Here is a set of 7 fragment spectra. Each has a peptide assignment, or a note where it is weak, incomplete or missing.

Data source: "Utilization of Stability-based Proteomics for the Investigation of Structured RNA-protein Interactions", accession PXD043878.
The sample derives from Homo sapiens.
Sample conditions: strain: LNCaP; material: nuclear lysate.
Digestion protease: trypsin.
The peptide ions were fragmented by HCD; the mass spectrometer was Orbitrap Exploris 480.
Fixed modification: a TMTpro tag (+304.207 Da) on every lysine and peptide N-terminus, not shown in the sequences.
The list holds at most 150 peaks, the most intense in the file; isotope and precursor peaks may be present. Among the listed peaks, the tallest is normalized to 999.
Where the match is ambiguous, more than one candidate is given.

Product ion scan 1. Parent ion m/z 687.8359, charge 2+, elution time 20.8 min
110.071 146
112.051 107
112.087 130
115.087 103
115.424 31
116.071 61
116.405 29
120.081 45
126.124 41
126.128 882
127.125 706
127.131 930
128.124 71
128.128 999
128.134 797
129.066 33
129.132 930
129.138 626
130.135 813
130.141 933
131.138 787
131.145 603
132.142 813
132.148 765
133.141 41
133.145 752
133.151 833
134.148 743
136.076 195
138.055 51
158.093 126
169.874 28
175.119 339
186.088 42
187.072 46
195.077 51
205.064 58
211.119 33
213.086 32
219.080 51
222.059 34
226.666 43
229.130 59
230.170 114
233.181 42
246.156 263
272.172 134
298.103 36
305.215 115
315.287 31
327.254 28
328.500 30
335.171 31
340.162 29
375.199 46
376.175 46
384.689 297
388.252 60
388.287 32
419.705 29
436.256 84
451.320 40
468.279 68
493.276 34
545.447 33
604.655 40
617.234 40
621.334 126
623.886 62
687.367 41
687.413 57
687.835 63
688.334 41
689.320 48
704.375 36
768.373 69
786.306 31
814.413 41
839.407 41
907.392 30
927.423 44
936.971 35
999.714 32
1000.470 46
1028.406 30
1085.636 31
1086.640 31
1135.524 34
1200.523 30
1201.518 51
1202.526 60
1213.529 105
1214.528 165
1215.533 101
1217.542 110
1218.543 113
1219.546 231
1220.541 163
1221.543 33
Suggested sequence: YSMQGEEAR (98%)
Theoretical neutral mass: 1373.6570 Da
Mass error: +0.2 ppm
Bond coverage: 5 of 8
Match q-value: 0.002
Protein match: Ataxin-1-like (ATXN1L, P0C7T5)
Taxon: Homo sapiens
What each peak is: y1 +R (175.12) | y2 +A (246.16) | y3 +E (375.20) | y8 (907.39) | b1 +Y (468.28) | b4 +SMQ (814.41) | b6 +GE (1000.47) | y1-NH3 (158.09) | y2-NH3 (229.13) | precursor²⁺ (687.84) | R-NH3 immonium (112.09) | Y immonium (136.08) | tag ion (305.22) | tag reporter (126.12) | tag reporter (126.13) | tag reporter (127.13) | tag reporter (127.13) | tag reporter (128.12) | tag reporter (128.13) | tag reporter (128.13) | tag reporter (129.13) | tag reporter (129.14) | tag reporter (130.14) | tag reporter (130.14) | tag reporter (131.14) | tag reporter (131.15) | tag reporter (132.14) | tag reporter (132.15) | tag reporter (133.14) | tag reporter (133.15) | tag reporter (133.15) | tag reporter (134.15) | precursor²⁺ 13C (688.33)

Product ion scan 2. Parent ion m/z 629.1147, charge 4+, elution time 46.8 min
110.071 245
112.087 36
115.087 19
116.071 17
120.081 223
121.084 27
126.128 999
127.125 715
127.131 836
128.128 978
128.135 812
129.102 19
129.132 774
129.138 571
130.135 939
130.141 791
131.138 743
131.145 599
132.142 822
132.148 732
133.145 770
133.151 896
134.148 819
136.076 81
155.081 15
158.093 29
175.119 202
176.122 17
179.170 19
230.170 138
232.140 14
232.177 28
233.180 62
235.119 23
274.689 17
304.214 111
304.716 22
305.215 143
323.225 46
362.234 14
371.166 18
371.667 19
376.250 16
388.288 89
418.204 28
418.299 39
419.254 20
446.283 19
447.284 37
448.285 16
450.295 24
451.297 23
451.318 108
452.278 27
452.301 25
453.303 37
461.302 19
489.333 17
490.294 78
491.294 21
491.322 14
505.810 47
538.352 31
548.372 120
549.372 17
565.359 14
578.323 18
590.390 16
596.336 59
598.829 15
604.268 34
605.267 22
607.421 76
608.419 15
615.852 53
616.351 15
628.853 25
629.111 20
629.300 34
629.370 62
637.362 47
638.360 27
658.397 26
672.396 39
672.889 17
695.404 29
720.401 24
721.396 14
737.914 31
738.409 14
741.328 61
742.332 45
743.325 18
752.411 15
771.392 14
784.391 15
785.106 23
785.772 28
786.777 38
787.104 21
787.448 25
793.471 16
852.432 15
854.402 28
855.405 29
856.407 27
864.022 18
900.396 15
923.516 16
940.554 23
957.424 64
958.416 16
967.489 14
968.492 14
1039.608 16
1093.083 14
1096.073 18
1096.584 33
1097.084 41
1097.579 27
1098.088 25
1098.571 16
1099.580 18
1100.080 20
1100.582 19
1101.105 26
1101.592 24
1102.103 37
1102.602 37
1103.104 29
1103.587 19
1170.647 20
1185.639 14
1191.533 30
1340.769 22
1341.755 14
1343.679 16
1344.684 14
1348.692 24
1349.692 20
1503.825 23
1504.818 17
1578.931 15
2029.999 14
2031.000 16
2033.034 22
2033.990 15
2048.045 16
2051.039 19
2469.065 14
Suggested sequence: GKTDYGLMVFADKR (99%)
Theoretical neutral mass: 2512.4294 Da
Mass error: +0.1 ppm
Bond coverage: 9 of 13
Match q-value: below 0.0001
Protein match: General transcription and DNA repair factor IIH helicase subunit XPD (ERCC2, P18074)
Taxon: Homo sapiens
What each peak is: y1 +R (175.12) | y2 +K (607.42) | y2²⁺ (304.21) | y5 +FAD (940.55) | y9 (1340.77) | y10 +Y (1503.83) | b1 +G (362.23) | b4²⁺ +KTD (505.81) | b6²⁺ +YG (615.85) | b7²⁺ +L (672.40) | b8²⁺ +M (737.91) | b9²⁺ +V (787.45) | y1-NH3 (158.09) | y2-NH3 (590.39) | precursor⁴⁺ (629.11) | R-NH3 immonium (112.09) | F immonium (120.08) | Y immonium (136.08) | tag ion (305.22) | tag reporter (126.13) | tag reporter (127.13) | tag reporter (127.13) | tag reporter (128.13) | tag reporter (128.14) | tag reporter (129.13) | tag reporter (129.14) | tag reporter (130.14) | tag reporter (130.14) | tag reporter (131.14) | tag reporter (131.15) | tag reporter (132.14) | tag reporter (132.15) | tag reporter (133.15) | tag reporter (133.15) | tag reporter (134.15) | F immonium 13C (121.08) | y1 13C (176.12) | y2²⁺ 13C (304.72) | y2 13C (608.42) | b6²⁺ 13C (616.35) | b8²⁺ 13C (738.41) | y10 13C (1504.82)

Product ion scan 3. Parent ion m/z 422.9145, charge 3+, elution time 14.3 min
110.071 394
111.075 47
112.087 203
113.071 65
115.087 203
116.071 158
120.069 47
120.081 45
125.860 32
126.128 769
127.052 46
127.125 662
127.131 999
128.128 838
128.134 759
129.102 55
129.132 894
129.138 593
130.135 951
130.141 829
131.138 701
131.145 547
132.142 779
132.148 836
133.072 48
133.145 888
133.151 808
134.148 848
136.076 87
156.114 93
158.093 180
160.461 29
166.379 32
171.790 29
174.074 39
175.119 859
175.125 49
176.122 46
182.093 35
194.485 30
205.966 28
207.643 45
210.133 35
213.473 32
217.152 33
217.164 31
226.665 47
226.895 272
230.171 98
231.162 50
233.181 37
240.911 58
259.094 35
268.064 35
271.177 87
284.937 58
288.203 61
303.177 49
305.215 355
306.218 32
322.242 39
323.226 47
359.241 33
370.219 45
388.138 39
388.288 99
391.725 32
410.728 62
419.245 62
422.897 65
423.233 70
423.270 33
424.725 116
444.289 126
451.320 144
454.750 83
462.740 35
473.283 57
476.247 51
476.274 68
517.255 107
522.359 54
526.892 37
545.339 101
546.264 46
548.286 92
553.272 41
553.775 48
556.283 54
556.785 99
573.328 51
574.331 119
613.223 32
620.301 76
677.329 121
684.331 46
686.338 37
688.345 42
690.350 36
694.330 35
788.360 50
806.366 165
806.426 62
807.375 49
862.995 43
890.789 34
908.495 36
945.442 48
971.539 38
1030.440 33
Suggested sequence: RTMTNALR (99%)
Theoretical neutral mass: 1265.7199 Da
Mass error: +1.4 ppm
Bond coverage: 6 of 7
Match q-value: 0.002
Protein match: 26S proteasome non-ATPase regulatory subunit 3 (PSMD3, O43242)
Taxon: Homo sapiens
What each peak is: y1 +R (175.12) | y2 +L (288.20) | y3 +A (359.24) | y4 +N (473.28) | y5 +T (574.33) | y7 +TM (806.43) | b1²⁺ +R (231.16) | b5 (908.50) | b5²⁺ (454.75) | y1-NH3 (158.09) | y2-NH3 (271.18) | y6-NH3 (688.35) | b2-NH3 (545.34) | R-NH3 immonium (112.09) | tag ion (305.22) | tag reporter (126.13) | tag reporter (127.13) | tag reporter (127.13) | tag reporter (128.13) | tag reporter (128.13) | tag reporter (129.13) | tag reporter (129.14) | tag reporter (130.14) | tag reporter (130.14) | tag reporter (131.14) | tag reporter (131.15) | tag reporter (132.14) | tag reporter (132.15) | tag reporter (133.15) | tag reporter (133.15) | tag reporter (134.15) | y1 13C (176.12) | tag ion 13C (306.22)

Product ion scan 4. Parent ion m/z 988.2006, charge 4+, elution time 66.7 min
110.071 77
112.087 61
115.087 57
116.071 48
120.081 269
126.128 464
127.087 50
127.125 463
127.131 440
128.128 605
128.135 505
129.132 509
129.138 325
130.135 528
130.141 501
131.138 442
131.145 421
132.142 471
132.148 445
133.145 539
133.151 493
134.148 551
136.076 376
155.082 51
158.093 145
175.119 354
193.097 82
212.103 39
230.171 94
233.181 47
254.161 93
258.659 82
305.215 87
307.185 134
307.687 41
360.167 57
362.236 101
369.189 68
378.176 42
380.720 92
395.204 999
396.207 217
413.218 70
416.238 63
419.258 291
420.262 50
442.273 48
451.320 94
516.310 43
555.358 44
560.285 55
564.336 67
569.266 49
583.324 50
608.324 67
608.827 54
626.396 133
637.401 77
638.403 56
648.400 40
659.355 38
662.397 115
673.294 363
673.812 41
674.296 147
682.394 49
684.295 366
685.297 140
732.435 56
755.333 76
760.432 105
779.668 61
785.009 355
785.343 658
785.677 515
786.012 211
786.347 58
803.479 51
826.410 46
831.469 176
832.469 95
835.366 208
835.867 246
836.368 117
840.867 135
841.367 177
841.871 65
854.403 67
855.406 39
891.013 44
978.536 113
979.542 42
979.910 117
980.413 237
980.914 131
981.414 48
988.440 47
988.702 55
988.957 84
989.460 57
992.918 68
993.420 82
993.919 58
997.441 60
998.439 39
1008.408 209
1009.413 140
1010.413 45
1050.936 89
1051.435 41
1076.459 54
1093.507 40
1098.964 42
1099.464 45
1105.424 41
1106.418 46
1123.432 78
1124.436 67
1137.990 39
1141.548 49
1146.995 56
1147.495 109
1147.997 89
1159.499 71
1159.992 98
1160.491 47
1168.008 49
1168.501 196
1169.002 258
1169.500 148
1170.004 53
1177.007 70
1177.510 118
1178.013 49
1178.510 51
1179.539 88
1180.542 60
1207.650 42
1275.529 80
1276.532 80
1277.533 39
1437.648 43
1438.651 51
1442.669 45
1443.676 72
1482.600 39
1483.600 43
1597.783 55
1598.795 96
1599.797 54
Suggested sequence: GGPPFAFVEFEDPRDAEDAVYGRDGYDYDGYR (90%)
Theoretical neutral mass: 3948.7828 Da
Mass error: -2.4 ppm
Bond coverage: 14 of 31
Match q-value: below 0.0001
Protein match: Serine/arginine-rich splicing factor 1 (SRSF1, Q07955)
Taxon: Homo sapiens
What each peak is: y1 +R (175.12) | y3 +GY (395.20) | y5 +YD (673.29) | y8 +GYD (1008.41) | y9 +D (1123.43) | y14²⁺ (835.37) | y17²⁺ +AED (992.92) | y20²⁺ +PRD (1177.01) | y20³⁺ (785.01) | b1 +G (362.24) | b2 +G (419.26) | b3 +P (516.31) | b5 +PF (760.43) | b6 +A (831.47) | b7 +F (978.54) | b12 (1597.78) | y1-NH3 (158.09) | y3-NH3 (378.18) | y9-H2O (1105.42) | y12-NH3 (1482.60) | y20-H2O²⁺ (1168.01) | y20-NH3²⁺ (1168.50) | a5 (732.44) | a6 (803.48) | internal GP-CO (127.09) | internal GP (155.08) | internal PR (254.16) | internal DPR (369.19) | internal PPFA (413.22) | internal PPFAF (560.29) | internal PRDAE (569.27) | internal PPFAFV (659.36) | internal PRDAED (684.30) | R-NH3 immonium (112.09) | F immonium (120.08) | Y immonium (136.08) | tag ion (305.22) | tag reporter (126.13) | tag reporter (127.13) | tag reporter (127.13) | tag reporter (128.13) | tag reporter (128.14) | tag reporter (129.13) | tag reporter (129.14) | tag reporter (130.14) | tag reporter (130.14) | tag reporter (131.14) | tag reporter (131.15) | tag reporter (132.14) | tag reporter (132.15) | tag reporter (133.15) | tag reporter (133.15) | tag reporter (134.15) | y3 13C (396.21) | b2 13C (420.26) | y5 13C (674.30) | internal PRDAED 13C (685.30) | y20³⁺ 13C (785.34) | y20³⁺ 13C2 (785.68) | y20³⁺ 13C3 (786.01) | b6 13C (832.47) | y14²⁺ 13C (835.87) | y14²⁺ 13C2 (836.37) | b7 13C (979.54) | y17²⁺ 13C (993.42) | y17²⁺ 13C2 (993.92) | y8 13C (1009.41) | y8 13C2 (1010.41) | y9-H2O 13C (1106.42) | y9 13C (1124.44) | y20-NH3²⁺ 13C (1169.00) | y20-NH3²⁺ 13C2 (1169.50) | y20-NH3²⁺ 13C3 (1170.00) | y20²⁺ 13C (1177.51) | y20²⁺ 13C2 (1178.01) | y20²⁺ 13C3 (1178.51) | y12-NH3 13C (1483.60) | b12 13C (1598.80) | b12 13C2 (1599.80)

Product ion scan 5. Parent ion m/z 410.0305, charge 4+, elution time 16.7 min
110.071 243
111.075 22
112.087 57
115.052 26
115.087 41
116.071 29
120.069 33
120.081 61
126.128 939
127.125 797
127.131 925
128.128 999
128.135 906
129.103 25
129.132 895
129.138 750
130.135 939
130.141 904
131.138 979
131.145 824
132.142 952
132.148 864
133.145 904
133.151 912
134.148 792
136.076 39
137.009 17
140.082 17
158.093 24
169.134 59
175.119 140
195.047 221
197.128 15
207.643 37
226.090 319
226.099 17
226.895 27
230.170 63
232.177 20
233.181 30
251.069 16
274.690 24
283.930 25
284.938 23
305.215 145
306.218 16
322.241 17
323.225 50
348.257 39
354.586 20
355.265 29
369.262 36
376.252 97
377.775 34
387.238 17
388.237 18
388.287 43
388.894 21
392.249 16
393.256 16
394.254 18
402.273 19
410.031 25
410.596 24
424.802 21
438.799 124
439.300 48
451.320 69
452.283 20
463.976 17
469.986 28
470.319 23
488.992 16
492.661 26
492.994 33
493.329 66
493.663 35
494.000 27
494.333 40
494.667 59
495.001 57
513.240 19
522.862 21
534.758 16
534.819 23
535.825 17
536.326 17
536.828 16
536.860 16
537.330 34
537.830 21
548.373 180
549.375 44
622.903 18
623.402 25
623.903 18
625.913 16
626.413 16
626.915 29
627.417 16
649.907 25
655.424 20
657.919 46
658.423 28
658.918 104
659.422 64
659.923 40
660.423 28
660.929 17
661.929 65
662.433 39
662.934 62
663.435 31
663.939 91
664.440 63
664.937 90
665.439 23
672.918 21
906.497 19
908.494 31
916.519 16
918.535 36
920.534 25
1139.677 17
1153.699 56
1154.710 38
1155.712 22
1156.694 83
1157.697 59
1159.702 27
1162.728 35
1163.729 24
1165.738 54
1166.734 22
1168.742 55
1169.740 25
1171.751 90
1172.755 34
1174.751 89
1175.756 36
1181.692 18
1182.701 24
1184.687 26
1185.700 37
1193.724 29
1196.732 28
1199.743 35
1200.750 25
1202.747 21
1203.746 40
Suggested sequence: PAKALPK (55%); else other (45%)
What each peak is: y1 +K (451.32) | y2 +P (548.37) | y2²⁺ (274.69) | b1 +P (402.27) | b5-NH3²⁺ (536.86) | precursor⁴⁺ (410.03) | tag ion (305.22) | tag reporter (126.13) | tag reporter (127.13) | tag reporter (127.13) | tag reporter (128.13) | tag reporter (128.14) | tag reporter (129.13) | tag reporter (129.14) | tag reporter (130.14) | tag reporter (130.14) | tag reporter (131.14) | tag reporter (131.15) | tag reporter (132.14) | tag reporter (132.15) | tag reporter (133.15) | tag reporter (133.15) | tag reporter (134.15) | tag ion 13C (306.22) | y2 13C (549.38)

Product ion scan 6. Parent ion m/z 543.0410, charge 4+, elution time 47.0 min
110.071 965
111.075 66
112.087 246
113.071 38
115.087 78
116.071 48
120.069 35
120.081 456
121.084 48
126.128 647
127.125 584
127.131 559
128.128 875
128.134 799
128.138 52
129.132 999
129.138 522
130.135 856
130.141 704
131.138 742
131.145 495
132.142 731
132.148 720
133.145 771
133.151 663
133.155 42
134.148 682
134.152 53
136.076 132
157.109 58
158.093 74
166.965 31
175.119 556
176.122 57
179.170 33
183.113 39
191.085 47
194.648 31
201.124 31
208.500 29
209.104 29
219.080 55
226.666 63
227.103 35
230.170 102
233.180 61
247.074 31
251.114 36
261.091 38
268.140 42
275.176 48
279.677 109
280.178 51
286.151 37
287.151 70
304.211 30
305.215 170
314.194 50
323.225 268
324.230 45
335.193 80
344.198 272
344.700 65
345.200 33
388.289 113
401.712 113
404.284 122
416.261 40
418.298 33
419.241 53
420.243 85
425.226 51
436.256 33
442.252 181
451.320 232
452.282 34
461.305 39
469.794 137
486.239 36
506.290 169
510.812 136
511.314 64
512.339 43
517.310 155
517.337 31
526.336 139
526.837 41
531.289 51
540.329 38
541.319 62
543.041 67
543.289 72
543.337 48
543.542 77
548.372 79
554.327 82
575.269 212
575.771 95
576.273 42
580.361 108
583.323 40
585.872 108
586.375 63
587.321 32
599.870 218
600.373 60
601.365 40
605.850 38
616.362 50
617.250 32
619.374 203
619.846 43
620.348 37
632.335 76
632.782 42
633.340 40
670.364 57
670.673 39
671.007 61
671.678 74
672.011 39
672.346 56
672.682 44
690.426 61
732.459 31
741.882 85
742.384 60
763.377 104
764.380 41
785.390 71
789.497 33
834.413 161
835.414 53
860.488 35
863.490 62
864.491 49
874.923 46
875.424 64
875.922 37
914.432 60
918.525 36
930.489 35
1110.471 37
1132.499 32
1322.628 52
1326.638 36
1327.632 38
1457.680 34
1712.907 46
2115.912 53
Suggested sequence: VFRVVDSMEDEVQRR (99%)
Theoretical neutral mass: 2168.1333 Da
Mass error: +0.7 ppm
Bond coverage: 9 of 14
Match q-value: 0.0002
Protein match: Phenylalanine--tRNA ligase alpha subunit (FARSA, Q9Y285)
Taxon: Homo sapiens
What each peak is: y1 +R (175.12) | y4²⁺ +VQR (279.68) | y5²⁺ +E (344.20) | y6²⁺ +D (401.71) | y6³⁺ (268.14) | y9²⁺ +SME (575.27) | y10²⁺ +D (632.78) | b1 +V (404.28) | b6²⁺ (510.81) | b7²⁺ +S (554.33) | b8²⁺ +M (619.85) | b10²⁺ +ED (741.88) | y1-H2O (157.11) | y1-NH3 (158.09) | y2-NH3 (314.19) | y3-NH3 (442.25) | y4-NH3 (541.32) | y5-NH3 (670.36) | y5-H2O²⁺ (335.19) | y6-NH3 (785.39) | y7-NH3 (914.43) | y9-NH3 (1132.50) | y14-NH3²⁺ (874.92) | b3-NH3 (690.43) | b4-NH3 (789.50) | precursor⁴⁺ (543.04) | R-NH3 immonium (112.09) | F immonium (120.08) | tag ion (305.22) | tag reporter (126.13) | tag reporter (127.13) | tag reporter (127.13) | tag reporter (128.13) | tag reporter (128.13) | tag reporter (128.14) | tag reporter (129.13) | tag reporter (129.14) | tag reporter (130.14) | tag reporter (130.14) | tag reporter (131.14) | tag reporter (131.15) | tag reporter (132.14) | tag reporter (132.15) | tag reporter (133.15) | tag reporter (133.15) | tag reporter (133.16) | tag reporter (134.15) | tag reporter (134.15) | F immonium 13C (121.08) | y1 13C (176.12) | y4²⁺ 13C (280.18) | y5²⁺ 13C (344.70) | y5²⁺ 13C2 (345.20) | b6²⁺ 13C (511.31) | precursor⁴⁺ 13C (543.29) | precursor⁴⁺ 13C2 (543.54) | y9²⁺ 13C (575.77) | y9²⁺ 13C2 (576.27) | b8²⁺ 13C (620.35) | b10²⁺ 13C (742.38) | y14-NH3²⁺ 13C (875.42) | y14-NH3²⁺ 13C2 (875.92)

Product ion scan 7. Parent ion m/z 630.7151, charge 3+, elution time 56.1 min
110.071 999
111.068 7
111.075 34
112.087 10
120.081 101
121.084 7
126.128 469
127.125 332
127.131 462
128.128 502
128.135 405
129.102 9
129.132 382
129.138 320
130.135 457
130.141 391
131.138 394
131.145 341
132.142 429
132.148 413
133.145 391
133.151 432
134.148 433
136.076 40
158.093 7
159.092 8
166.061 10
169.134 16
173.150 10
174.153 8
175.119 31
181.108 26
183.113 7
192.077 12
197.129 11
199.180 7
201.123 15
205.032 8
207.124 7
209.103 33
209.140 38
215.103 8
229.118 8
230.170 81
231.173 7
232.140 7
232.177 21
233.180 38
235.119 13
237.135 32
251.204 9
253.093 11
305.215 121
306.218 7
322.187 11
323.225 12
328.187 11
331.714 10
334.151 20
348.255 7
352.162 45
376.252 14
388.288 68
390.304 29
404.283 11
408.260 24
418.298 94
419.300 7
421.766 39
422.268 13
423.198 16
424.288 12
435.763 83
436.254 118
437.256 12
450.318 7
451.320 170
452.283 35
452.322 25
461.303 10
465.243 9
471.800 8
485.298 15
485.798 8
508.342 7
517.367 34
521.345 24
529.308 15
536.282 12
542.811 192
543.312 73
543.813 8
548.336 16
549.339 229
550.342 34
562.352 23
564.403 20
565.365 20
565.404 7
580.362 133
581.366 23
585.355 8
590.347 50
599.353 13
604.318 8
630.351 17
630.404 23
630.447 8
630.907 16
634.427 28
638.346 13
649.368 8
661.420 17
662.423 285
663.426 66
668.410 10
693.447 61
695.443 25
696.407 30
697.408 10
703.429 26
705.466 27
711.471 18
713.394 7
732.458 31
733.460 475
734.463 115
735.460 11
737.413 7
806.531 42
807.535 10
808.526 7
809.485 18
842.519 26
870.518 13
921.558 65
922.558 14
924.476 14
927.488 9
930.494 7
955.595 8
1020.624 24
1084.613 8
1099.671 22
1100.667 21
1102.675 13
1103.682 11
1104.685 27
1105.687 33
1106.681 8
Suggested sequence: MLLAHVDLIEK (99%)
Theoretical neutral mass: 1889.1305 Da
Mass error: -3.7 ppm
Bond coverage: 10 of 10
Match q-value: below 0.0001
Protein match: DNA-directed RNA polymerases I, II, and III subunit RPABC5 (POLR2L, P62875)
Taxon: Homo sapiens
What each peak is: y1 +K (451.32) | y2 +E (580.36) | y3 +I (693.45) | y4 +L (806.53) | y5 +D (921.56) | y6 +V (1020.62) | b1 +M (436.25) | b2 +L (549.34) | b3 +L (662.42) | b4 +A (733.46) | b5 +H (870.52) | b5²⁺ (435.76) | b6²⁺ +V (485.30) | b7 +D (1084.61) | b7²⁺ (542.81) | b8²⁺ +L (599.35) | y2-H2O (562.35) | b8-H2O²⁺ (590.35) | a1 (408.26) | a2 (521.35) | a3 (634.43) | a4 (705.47) | a5 (842.52) | internal AH-CO (181.11) | internal DL-CO (201.12) | internal AH (209.10) | internal HV-CO (209.14) | internal VD (215.10) | internal DL (229.12) | internal HV (237.14) | internal LAH (322.19) | internal VDL (328.19) | internal HVD (352.16) | internal AHVD (423.20) | internal HVDL (465.24) | H immonium (110.07) | tag ion (305.22) | tag reporter (126.13) | tag reporter (127.13) | tag reporter (127.13) | tag reporter (128.13) | tag reporter (128.14) | tag reporter (129.13) | tag reporter (129.14) | tag reporter (130.14) | tag reporter (130.14) | tag reporter (131.14) | tag reporter (131.15) | tag reporter (132.14) | tag reporter (132.15) | tag reporter (133.15) | tag reporter (133.15) | tag reporter (134.15) | H immonium 13C (111.08) | tag ion 13C (306.22) | b1 13C (437.26) | y1 13C (452.32) | b6²⁺ 13C (485.80) | b7²⁺ 13C (543.31) | b7²⁺ 13C2 (543.81) | b2 13C (550.34) | y2 13C (581.37) | b3 13C (663.43) | b4 13C (734.46) | b4 13C2 (735.46) | y4 13C (807.54) | y5 13C (922.56)